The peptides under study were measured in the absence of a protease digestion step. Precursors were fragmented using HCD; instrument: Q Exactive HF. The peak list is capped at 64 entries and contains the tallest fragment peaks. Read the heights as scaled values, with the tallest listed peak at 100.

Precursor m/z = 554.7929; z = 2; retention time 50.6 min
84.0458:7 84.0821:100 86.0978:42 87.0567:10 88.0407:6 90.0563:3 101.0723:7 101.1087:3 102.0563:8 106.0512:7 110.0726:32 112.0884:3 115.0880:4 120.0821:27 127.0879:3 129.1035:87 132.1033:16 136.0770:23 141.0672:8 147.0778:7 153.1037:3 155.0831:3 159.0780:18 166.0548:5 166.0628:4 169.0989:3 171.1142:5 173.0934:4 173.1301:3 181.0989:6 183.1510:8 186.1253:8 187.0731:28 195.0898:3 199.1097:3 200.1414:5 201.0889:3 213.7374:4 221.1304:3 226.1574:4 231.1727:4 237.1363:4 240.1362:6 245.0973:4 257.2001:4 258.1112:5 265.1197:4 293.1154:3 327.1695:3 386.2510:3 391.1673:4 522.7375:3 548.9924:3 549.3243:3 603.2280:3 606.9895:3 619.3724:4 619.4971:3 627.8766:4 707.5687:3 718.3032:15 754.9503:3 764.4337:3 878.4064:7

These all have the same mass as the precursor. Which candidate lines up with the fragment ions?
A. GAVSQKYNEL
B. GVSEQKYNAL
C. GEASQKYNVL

Pick C, GEASQKYNVL. Per candidate, the matched b and y ions number 1 for A, 1 for B and 6 for C.

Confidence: almost certain, 99%
Fragment annotation: 84.0458 [Imm-E-H2O]; 84.0821 [Imm-K-NH3]; 86.0978 [Imm-L/I]; 87.0567 [Imm-N]; 101.0723 [Imm-Q]; 101.1087 [Imm-K]; 102.0563 [Imm-E]; 132.1033 [y1]; 136.0770 [Imm-Y]; 159.0780 [a2]; 187.0731 [b2]; 231.1727 [y2]; 258.1112 [b3]; 764.4337 [y6]; 878.4064 [b8]